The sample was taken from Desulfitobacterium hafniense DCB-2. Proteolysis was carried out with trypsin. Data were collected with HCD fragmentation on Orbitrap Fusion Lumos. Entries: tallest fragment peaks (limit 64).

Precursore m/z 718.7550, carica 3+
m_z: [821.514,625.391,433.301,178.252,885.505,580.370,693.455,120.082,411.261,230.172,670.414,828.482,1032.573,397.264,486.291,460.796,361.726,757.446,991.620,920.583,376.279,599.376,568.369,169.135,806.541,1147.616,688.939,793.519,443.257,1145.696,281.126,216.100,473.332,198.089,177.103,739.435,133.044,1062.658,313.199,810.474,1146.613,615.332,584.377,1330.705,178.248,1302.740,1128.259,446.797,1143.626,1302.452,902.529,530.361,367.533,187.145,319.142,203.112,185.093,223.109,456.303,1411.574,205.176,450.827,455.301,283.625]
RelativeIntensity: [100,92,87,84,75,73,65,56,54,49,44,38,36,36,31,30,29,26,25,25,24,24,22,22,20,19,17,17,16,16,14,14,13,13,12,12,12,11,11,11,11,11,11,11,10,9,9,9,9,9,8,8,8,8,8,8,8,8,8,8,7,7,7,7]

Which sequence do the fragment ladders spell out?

The precursor, m/z 718.7550 with charge state 3+, has neutral mass 2153.243 Da.

y ladder as read from the C-terminus, with water plus a proton (19.018) as the base:
y1 376.279: +357.261 = K(+229.16)
y2 433.301: +57.022 = G
y3 580.370: +147.069 = F
y4 693.455: +113.085 = L/I
y5 806.541: +113.086 = L/I
Mass difference, last y ion to MH+: 1347.71 = an unresolved gap

The b series is read from the N-terminus and starts from a proton (1.007):
b2 486.291: +485.284 = perhaps Q + Q, after taking off the terminal +229.16
b3 599.376: +113.085 = L/I
b4 670.414: +71.038 = A
b5 757.446: +87.032 = S
b6 828.482: +71.036 = A
b7 885.505: +57.023 = G
b8 1032.573: +147.068 = F
b9 1146.613: +114.040 = N

Between the cleavages of b 1146.613 and y 806.541, by the precursor mass: 202.10 = perhaps T + T

Combined: [485.284]LASAGFN[202.10]LLFGK(tmt). These steps give only the mass of each gap. Read L as L or I.

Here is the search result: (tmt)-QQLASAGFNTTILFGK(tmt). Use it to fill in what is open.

Gap 485.284 -> (tmt)-QQ (485.280)
Gap 202.10 -> TT (202.095)
The whole peptide comes to 2153.225 Da, against 2153.243 measured.

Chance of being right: 99%
Matched peaks: y1+ (376.279), y2+ (433.301), y3+ (580.370), y4+ (693.455), y5+ (806.541), b2+ (486.291), b3+ (599.376), b4+ (670.414), b5+ (757.446), b6+ (828.482), b7+ (885.505), b8+ (1032.573), b9+ (1146.613), b5-H2O+ (739.435), b6-H2O+ (810.474), b11-H2O+ (1330.705), internal NT-H2O (198.089), internal NT (216.100), internal GFN (319.142), immonium F (120.082), cleaved tag (230.172)